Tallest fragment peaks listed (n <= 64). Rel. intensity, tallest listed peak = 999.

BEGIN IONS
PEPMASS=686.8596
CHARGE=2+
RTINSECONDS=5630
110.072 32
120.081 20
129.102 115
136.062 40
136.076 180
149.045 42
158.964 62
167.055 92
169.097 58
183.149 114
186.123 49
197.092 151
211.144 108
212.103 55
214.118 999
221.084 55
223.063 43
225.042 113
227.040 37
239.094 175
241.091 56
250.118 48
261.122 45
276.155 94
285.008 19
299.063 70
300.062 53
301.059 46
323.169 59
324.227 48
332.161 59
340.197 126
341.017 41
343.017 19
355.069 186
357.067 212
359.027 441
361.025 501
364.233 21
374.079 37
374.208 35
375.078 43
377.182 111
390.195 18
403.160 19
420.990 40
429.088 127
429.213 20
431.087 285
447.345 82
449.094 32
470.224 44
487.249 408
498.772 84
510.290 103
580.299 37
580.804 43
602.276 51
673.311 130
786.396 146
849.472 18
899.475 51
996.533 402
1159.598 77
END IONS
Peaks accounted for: [(276.155, "y2 +KE"), (390.195, "y3 +N"), (487.249, "y4 +P"), (602.276, "y5 +D"), (673.311, "y6 +A"), (786.396, "y7 +I"), (899.475, "y8 +I"), (996.533, "y9 +P"), (498.772, "y9^2"), (1159.598, "y10 +Y"), (580.299, "y10^2"), (214.118, "b2 +VN"), (377.182, "b3 +Y"), (470.224, "y4-17"), (197.092, "b2-17"), (186.123, "a2"), (183.149, "int PI-28"), (211.144, "int PI"), (212.103, "int PN"), (261.122, "int YP"), (324.227, "int PII"), (340.197, "int PNK"), (374.208, "int YPI"), (510.290, "int PIIAD"), (136.076, "Imm-Y"), (580.804, "y10^2 iso1")]
Shortlist:
* VNYPIIADPNKE [99%]
Precursor error: +0.9 ppm
Cleavages seen: 9 of 11
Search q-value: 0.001
Precursor neutral mass: 1371.705 Da
Specificity: one end was not made by the enzyme
Order not shown by the fragments: V1-N2, K11-E12

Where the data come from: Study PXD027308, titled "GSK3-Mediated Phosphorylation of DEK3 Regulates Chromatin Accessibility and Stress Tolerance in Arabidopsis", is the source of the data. Taxonomy: Arabidopsis thaliana. Protein digestion was performed with trypsin. The instrument was Q Exactive, and the fragmentation method was HCD.